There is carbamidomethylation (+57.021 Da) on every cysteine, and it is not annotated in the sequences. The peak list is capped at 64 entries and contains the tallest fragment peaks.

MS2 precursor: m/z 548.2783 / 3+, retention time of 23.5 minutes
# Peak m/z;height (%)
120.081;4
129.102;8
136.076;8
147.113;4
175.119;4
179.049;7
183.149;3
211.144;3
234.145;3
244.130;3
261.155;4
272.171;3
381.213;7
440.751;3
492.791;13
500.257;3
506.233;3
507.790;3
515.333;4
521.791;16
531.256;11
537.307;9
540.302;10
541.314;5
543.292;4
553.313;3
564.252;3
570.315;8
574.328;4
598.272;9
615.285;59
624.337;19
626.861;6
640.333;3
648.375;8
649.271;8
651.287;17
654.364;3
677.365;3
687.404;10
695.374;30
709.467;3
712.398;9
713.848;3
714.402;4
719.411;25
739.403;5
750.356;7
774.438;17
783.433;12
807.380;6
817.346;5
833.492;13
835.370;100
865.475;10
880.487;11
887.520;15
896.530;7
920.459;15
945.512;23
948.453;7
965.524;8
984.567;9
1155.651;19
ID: RANASDYGLASGVFSK - confident
Theoretical neutral mass: 1641.8111 Da; Precursor error: +1.2 ppm; Share of listed intensity explained: 44%; Cleavages seen: 10 of 15; Source protein: Aldehyde dehydrogenase domain-containing protein (PPAR00522_LOCUS17301, A0A7S0VE95); Position in protein: 471-486; Order taken from the database: R1-S5, G12-V13
Fragment ions:
mz,ion
120.08,F immonium
129.10,y1-H2O
136.08,Y immonium
147.11,y1
234.15,y2
244.13,internal SGV
381.21,y3
500.26,b5
537.31,y5
615.29,b6
624.34,y6
677.37,y7-H2O
695.37,y7
807.38,a8
835.37,b8
865.48,y9
920.46,a9
948.45,b9

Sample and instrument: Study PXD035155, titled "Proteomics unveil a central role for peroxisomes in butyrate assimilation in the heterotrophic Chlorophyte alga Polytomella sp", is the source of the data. Sample source (organism): Polytomella sp. SAG 198.80. Conditions of this sample: strain: SAG 198.80; material: cells; medium: HBP medium with butyrate (1 gC/L); time: exponential growth phase. Cleavage enzyme: trypsin. MS instrument: Q Exactive HF.